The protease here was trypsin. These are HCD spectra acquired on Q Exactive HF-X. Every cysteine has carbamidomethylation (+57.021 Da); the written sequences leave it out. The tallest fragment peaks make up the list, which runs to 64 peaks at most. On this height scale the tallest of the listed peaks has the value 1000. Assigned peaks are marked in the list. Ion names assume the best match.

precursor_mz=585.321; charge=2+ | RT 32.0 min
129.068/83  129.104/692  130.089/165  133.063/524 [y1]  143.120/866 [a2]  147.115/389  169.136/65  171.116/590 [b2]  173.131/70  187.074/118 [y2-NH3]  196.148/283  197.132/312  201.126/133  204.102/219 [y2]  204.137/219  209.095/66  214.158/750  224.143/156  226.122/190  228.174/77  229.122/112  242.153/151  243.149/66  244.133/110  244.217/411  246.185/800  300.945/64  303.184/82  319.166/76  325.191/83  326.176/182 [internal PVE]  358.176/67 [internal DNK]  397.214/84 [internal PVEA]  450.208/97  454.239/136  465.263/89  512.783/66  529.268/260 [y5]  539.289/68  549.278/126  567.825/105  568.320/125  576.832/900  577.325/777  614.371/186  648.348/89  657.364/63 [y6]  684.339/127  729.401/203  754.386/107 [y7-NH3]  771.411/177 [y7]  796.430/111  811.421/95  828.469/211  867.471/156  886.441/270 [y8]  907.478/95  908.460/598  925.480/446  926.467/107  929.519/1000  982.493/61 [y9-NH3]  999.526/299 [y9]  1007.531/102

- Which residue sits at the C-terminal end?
  That is asparagine (N).

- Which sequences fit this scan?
  * AVLDNKPVEAN	near certain, 98%

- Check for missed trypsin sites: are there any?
  None present.

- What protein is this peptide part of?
  Aspartate-semialdehyde dehydrogenase (asd, A0A1D2LWF2, Brochothrix thermosphacta), residues 176 to 186.